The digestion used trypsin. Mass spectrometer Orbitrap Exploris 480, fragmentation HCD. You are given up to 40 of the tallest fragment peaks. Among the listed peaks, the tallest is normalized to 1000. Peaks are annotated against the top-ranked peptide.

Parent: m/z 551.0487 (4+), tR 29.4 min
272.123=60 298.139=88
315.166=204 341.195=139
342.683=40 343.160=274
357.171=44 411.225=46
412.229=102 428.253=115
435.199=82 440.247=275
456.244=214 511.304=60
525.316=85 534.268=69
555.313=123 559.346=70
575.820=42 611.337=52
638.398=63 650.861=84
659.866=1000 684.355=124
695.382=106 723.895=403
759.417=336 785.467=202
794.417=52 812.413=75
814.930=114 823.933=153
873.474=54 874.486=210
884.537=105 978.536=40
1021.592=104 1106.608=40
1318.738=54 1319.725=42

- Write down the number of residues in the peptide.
  22 residues in total.

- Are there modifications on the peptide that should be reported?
  Nope.

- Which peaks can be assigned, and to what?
  y3+ 341.195
y4+ 412.229
y5+ 525.316
y6+ 638.398
y7+ 785.467
y8+ 884.537
y9+ 1021.592
y9++ 511.304
y10++ 575.820
y11++ 611.337
y12+ 1318.738
y12++ 659.866
y12+++ 440.247
y13++ 695.382
y14++ 723.895
y15++ 759.417
y16++ 823.933
y17++ 873.474
b4+ 343.160
b5+ 456.244
b6+ 555.313
b7+ 684.355
b9+ 812.413
y12-H2O++ 650.861
y16-H2O++ 814.930
a4+ 315.166
a5+ 428.253
int. GDV 272.123
int. PAE 298.139
int. PAEH 435.199
int. PAEHV 534.268

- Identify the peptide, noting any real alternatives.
  AGDVIVEAGAPAEHVFLLAHGK (99%)

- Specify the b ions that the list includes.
  b4, b5, b6, b7 and b9.

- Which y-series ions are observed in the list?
  y3, y4, y5, y6, y7, y8, y9, y10, y11, y12, y13, y14, y15, y16 and y17.

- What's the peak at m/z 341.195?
  The signal at m/z 341.195 corresponds to y3+, namely the last 3 residues (HGK), charge 1+.